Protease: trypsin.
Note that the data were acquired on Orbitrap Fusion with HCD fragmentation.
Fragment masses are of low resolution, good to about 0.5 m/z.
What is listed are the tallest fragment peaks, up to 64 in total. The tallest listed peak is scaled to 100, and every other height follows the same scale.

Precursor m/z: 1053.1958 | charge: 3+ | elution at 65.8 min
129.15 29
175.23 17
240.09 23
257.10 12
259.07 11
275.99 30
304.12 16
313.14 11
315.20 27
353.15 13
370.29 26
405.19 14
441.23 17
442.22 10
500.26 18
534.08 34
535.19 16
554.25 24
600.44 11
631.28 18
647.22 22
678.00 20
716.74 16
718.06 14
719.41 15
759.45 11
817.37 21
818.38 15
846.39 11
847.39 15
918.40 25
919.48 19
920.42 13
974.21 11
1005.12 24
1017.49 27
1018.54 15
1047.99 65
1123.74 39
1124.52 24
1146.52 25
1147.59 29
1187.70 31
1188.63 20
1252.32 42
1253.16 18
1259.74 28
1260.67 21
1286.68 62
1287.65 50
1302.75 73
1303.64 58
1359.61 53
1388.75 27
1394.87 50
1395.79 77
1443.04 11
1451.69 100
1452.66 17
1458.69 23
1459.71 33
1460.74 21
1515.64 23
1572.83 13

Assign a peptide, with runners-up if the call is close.
KQIALTEQGAQWLEENREQVEMIEER [confident]

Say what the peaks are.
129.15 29 b2++
175.23 17 y1
240.09 23 b2-NH3
257.10 12 b2
259.07 11 unassigned
275.99 30 unassigned
304.12 16 y2
313.14 11 unassigned
315.20 27 unassigned
353.15 13 b3-NH3
370.29 26 b3
405.19 14 unassigned
441.23 17 b4
442.22 10 unassigned
500.26 18 unassigned
534.08 34 unassigned
535.19 16 unassigned
554.25 24 b5
600.44 11 unassigned
631.28 18 unassigned
647.22 22 unassigned
678.00 20 b12++
716.74 16 unassigned
718.06 14 unassigned
719.41 15 unassigned
759.45 11 unassigned
817.37 21 unassigned
818.38 15 unassigned
846.39 11 y13++
847.39 15 unassigned
918.40 25 unassigned
919.48 19 unassigned
920.42 13 unassigned
974.21 11 unassigned
1005.12 24 unassigned
1017.49 27 unassigned
1018.54 15 unassigned
1047.99 65 unassigned
1123.74 39 y18++
1124.52 24 unassigned
1146.52 25 unassigned
1147.59 29 unassigned
1187.70 31 y19++
1188.63 20 unassigned
1252.32 42 y20++
1253.16 18 unassigned
1259.74 28 unassigned
1260.67 21 unassigned
1286.68 62 unassigned
1287.65 50 unassigned
1302.75 73 y21++
1303.64 58 unassigned
1359.61 53 y22++
1388.75 27 unassigned
1394.87 50 y23++
1395.79 77 unassigned
1443.04 11 unassigned
1451.69 100 y24++
1452.66 17 unassigned
1458.69 23 unassigned
1459.71 33 unassigned
1460.74 21 unassigned
1515.64 23 y25++
1572.83 13 unassigned

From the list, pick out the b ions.
b2, b3, b4, b5 and b12.

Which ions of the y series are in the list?
y1, y2, y13, y18, y19, y20, y21, y22, y23, y24 and y25.

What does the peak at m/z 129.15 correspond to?
The peak at m/z 129.15 is the ion b2++, which here means the first 2 residues (KQ), charge 2+.